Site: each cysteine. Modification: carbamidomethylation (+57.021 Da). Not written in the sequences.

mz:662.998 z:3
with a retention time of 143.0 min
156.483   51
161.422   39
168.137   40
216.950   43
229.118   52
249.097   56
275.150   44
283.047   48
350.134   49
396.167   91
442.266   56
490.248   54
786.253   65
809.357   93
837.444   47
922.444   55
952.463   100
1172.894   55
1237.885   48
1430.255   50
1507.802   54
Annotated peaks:
| m/z | ion |
|---|---|
| 229.118 | internal LD |
| 249.097 | b2 |
| 350.134 | internal DYA |
| 396.167 | b3 |
| 490.248 | y4 |
| 809.357 | b7 |
| 837.444 | y7 |
| 922.444 | b8 |
| 952.463 | y8 |
Peptide call: (pyro)-QHFPSTQLLDYALDVEK
Confidence: 0.90
Chemical formula: C91H135N21O29 | Intensity explained: 50% | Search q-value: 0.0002 | Source protein: ATP-citrate synthase (ACLY, A0A671XM43) | Protein positions: 998-1014 | Order not shown by the fragments: Q1-H2, P4-Q7, Y11-L13, D14-K17

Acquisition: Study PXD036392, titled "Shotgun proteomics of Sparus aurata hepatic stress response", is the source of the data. Organism of origin: Sparus aurata. Recorded for this sample: material: liver; trial: hypoxia; time: 48 h. Protease: trypsin. Acquisition was done on Q Exactive.